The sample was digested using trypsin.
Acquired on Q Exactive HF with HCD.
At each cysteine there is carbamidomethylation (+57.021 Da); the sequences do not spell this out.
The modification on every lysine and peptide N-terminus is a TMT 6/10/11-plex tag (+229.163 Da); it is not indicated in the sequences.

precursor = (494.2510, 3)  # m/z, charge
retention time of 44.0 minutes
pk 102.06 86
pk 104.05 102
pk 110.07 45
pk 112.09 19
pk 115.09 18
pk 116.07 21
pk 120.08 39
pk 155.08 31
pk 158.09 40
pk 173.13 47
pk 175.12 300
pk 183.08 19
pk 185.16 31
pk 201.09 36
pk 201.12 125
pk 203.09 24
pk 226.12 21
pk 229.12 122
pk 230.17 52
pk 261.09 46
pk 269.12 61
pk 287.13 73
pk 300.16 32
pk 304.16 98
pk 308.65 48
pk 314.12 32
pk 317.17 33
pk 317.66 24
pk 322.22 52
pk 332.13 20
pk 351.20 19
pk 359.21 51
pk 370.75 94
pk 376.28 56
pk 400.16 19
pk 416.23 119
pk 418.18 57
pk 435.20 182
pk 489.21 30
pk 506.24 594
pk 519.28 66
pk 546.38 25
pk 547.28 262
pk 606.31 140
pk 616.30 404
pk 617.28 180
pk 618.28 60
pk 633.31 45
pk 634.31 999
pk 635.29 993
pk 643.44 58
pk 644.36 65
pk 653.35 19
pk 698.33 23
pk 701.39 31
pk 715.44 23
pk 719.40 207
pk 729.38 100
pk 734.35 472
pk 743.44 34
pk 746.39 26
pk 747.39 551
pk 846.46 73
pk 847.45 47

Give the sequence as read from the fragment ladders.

The precursor's neutral mass is 1479.731 Da, given m/z 494.2510 and charge 3+.

The y series is read from the C-terminus and starts from water plus a proton (19.018):
y1 175.12: +156.10 = R
y2 304.16: +129.04 = E
y3 435.20: +131.04 = M
y4 506.24: +71.04 = A
y5 635.29: +129.05 = E
y6 734.35: +99.06 = V
Last y -> MH+ (whole peptide): 746.39 = a gap that this step does not resolve

Beginning at a proton (1.007), read the b ions from the N-terminus:
b1 359.21: +358.20 = E with the terminal +229.16
b3 547.28: +188.07 = a gap that could be G + M, or S + T
b4 634.31: +87.03 = S
b5 747.39: +113.08 = L/I
b6 846.46: +99.07 = V

The steps fix E<gap 188.07>SLVEAMER, where a mass stands for residues that they leave open. Mass does not tell L from I, so L stands for either.

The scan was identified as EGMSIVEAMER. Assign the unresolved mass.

188.07 Da is GM, whose residues add up to 188.062.
Total: 1479.726 Da calculated, 1479.731 Da from the precursor.

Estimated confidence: firm
Annotated peaks: 102.06 [immonium E], 104.05 [immonium M], 112.09 [immonium R-NH3], 158.09 [y1-NH3], 173.13 [internal SI-CO], 175.12 [y1], 183.08 [internal EA-H2O], 201.09 [internal EA], 201.12 [internal SI], 203.09 [internal AM], 229.12 [internal VE], 230.17 [tag ion], 261.09 [internal ME], 287.13 [y2-NH3], 300.16 [internal VEA], 304.16 [y2], 314.12 [internal EAM-H2O], 332.13 [internal EAM], 359.21 [b1], 418.18 [y3-NH3], 435.20 [y3], 489.21 [y4-NH3], 506.24 [y4], 519.28 [a3], 547.28 [b3], 606.31 [a4], 616.30 [b4-H2O], 634.31 [b4], 635.29 [y5], 719.40 [a5], 729.38 [b5-H2O], 734.35 [y6], 747.39 [b5], 846.46 [b6]